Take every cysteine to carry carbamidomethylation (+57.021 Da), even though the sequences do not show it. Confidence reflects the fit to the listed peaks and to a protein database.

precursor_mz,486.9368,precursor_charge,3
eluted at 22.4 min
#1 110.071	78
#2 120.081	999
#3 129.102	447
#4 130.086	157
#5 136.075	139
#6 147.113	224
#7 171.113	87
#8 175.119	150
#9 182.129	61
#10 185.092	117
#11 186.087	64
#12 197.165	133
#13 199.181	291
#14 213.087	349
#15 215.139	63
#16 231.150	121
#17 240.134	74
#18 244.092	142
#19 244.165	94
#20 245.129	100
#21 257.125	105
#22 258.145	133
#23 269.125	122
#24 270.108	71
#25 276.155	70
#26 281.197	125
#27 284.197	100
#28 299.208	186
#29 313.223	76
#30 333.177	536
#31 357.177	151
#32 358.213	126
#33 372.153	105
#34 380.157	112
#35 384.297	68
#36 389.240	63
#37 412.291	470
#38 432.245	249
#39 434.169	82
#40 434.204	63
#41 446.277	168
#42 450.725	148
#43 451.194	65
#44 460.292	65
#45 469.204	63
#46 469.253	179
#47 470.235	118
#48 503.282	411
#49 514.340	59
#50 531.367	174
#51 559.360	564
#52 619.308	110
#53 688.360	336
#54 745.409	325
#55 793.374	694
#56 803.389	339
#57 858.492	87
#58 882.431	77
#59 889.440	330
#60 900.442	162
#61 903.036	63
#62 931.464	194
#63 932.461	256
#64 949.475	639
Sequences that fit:
  KAVLFPDGQAVGEK | 99%
Elemental formula: C66H107N17O20
Monoisotopic mass: 1457.7878 Da
Precursor error: +0.5 ppm
Cleavages seen: 10 of 13
Neutral mass: 1457.789 Da
Order not shown by the fragments: K1-V3, G8-Q9
Assignments:
mz,ion
120.081,imm. F
129.102,y(1)-H2O+
130.086,y(1)-NH3+
147.113,y(1)+
171.113,int(AV)
182.129,b(2)-H2O+
185.092,int(PD-CO)
186.087,int(GQ)
213.087,int(PD)
245.129,int(FP)
257.125,int(GQA)
258.145,y(2)-H2O+
270.108,int(PDG)
276.155,y(2)+
281.197,b(3)-H2O+
284.197,int(AVL)
299.208,b(3)+
333.177,y(3)+
357.177,int(AVGE)
358.213,int(LFP)
372.153,int(DGQA)
384.297,a(4)+
412.291,b(4)+
432.245,y(4)+
450.725,y(9)++
469.204,int(PDGQA)
503.282,y(5)+
531.367,a(5)+
559.360,b(5)+
688.360,y(7)+
803.389,y(8)+
882.431,y(9)-H2O+
900.442,y(9)+

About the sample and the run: Peptides were generated by digestion with trypsin. Data were collected on Q Exactive.